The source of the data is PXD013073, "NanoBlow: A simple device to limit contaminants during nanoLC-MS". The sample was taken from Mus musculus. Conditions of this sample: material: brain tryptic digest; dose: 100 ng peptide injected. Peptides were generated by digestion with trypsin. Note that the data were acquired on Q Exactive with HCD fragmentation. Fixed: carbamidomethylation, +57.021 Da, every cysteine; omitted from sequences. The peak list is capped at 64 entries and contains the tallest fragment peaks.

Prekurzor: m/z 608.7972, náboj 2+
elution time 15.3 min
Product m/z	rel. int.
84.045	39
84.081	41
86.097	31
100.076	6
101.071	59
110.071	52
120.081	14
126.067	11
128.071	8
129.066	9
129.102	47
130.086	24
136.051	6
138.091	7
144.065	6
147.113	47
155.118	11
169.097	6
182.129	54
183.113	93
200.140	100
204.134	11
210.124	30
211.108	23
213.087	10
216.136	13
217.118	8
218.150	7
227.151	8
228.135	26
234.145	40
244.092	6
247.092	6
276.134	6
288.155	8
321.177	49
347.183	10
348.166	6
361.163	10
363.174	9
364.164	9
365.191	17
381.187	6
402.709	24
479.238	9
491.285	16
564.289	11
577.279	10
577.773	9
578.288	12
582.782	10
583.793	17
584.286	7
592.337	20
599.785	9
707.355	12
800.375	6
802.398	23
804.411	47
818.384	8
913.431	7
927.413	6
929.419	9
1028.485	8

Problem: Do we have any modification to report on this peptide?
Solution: Yes, it carries oxidation on M2.

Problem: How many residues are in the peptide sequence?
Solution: The peptide has 11 residues.

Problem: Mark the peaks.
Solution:
ion	m/z
y1 +K	147.113
y2 +S	234.145
y3 +S	321.177
y5 +GI	491.285
y6 +T	592.337
y7 +D	707.355
y8 +P	804.411
y8^2	402.709
y1-18	129.102
y1-17	130.086
y2-18	216.136
y2-17	217.118
y6-17^2	288.155
a1	101.071
precursor-18^2	599.785
immonium Q-17	84.045
immonium K-17	84.081
immonium L/I	86.097
immonium H	110.071

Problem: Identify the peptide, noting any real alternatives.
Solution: QM[Oxidation]HPDTGISSK (good, 90%)

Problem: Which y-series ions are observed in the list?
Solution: y1, y2, y3, y5, y6, y7 and y8.